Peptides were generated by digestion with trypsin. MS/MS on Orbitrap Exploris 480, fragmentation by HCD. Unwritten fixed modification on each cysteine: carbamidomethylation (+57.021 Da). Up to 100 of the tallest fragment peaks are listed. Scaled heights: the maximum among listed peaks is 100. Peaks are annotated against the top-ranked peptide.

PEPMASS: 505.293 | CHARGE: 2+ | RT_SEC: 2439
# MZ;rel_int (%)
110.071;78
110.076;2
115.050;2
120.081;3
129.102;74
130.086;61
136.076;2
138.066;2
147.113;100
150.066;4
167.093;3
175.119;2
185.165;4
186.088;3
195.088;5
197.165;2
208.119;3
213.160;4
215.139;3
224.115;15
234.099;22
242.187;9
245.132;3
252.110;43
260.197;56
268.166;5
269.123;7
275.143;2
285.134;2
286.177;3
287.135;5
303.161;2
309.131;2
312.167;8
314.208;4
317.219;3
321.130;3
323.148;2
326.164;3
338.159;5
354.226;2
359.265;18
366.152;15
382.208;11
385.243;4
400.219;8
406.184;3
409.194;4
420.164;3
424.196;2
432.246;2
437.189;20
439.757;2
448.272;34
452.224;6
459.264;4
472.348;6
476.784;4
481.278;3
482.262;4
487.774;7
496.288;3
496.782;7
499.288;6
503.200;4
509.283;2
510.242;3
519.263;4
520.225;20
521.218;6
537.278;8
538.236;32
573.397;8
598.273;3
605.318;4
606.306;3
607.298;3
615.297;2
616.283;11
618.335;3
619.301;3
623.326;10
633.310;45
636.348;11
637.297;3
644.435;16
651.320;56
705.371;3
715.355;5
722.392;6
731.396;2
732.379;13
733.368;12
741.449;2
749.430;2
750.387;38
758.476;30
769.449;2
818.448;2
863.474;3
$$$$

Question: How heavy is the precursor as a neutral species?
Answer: First m/z − 1.00728, then × 2: 1008.571 Da.

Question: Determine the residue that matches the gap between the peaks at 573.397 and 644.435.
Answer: Gap of 71.038 observed, consistent with residue mass 71.037 for alanine (A).

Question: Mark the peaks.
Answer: 147.113 [y1]; 260.197 [y2]; 359.265 [y3]; 472.348 [y4]; 573.397 [y5]; 644.435 [y6]; 758.476 [y7]; 448.272 [y8^2]; 476.784 [y9^2]; 115.050 [b2]; 252.110 [b3]; 366.152 [b4]; 437.189 [b5]; 538.236 [b6]; 651.320 [b7]; 326.164 [b7^2]; 750.387 [b8]; 863.474 [b9]; 129.102 [y1-H2O]; 130.086 [y1-NH3]; 242.187 [y2-H2O]; 314.208 [y6-NH3^2]; 741.449 [y7-NH3]; 439.757 [y8-NH3^2]; 234.099 [b3-H2O]; 420.164 [b5-NH3]; 520.225 [b6-H2O]; 633.310 [b7-H2O]; 732.379 [b8-H2O]; 733.368 [b8-NH3]; 224.115 [a3]; 338.159 [a4]; 409.194 [a5]; 510.242 [a6]; 623.326 [a7]; 722.392 [a8]; 496.288 [prec-H2O^2]; 496.782 [prec-NH3^2]; 167.093 [int. GH-CO]; 185.165 [int. IV-CO]; 186.088 [int. NA]; 195.088 [int. GH]; 213.160 [int. IV]; 215.139 [int. TI]; 268.166 [int. ATI-H2O]; 269.123 [int. NAT-H2O]; 286.177 [int. ATI]; 287.135 [int. NAT]; 309.131 [int. GHN]; 323.148 [int. HNA]; 385.243 [int. ATIV]; 400.219 [int. NATI]; 424.196 [int. HNAT]; 110.071 [imm H]

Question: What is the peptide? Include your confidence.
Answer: GGHNATIVLK (confidence 99%)

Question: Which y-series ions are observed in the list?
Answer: y1, y2, y3, y4, y5, y6, y7, y8 and y9.

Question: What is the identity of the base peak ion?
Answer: The peak at m/z 147.113 belongs to y1, i.e. the last residue (K), charge 1+.

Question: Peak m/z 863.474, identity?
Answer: What appears at m/z 863.474 is b9, namely the first 9 residues (GGHNATIVL), charge 1+.

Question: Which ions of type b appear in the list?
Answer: b2, b3, b4, b5, b6, b7, b8 and b9.